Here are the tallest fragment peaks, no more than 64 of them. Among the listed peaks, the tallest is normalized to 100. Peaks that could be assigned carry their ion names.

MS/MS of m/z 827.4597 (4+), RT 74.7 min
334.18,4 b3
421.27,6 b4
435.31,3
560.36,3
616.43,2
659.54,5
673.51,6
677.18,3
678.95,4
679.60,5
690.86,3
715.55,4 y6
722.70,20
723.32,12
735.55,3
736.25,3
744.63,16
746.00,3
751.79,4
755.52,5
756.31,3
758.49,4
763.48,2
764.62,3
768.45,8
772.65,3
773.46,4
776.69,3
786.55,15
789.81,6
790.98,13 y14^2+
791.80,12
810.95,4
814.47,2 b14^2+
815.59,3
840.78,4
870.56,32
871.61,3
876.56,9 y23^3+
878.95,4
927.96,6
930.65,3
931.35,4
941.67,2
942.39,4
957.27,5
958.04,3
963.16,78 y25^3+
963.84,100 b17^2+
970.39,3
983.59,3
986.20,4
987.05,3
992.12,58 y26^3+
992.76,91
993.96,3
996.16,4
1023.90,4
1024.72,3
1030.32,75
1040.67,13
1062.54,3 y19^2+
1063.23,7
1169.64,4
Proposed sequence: GYLSPYFINKPDTMVAELDNPLLLLVDKK (90%)
Molecular formula: C154H244N34O44S
Mass error: +14.4 ppm
Intensity explained: 38%
Bond coverage: 8 of 28
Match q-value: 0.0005

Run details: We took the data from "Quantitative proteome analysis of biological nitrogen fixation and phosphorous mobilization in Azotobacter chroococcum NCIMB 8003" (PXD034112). Experimental condition: organism: Azotobacter chroococcum; strain: NCIMB 8003; material: cells. Protein digestion was performed with trypsin. The spectra come from Orbitrap Fusion, and fragmentation was by CID. Fragment m/z values are accurate only to about 0.5.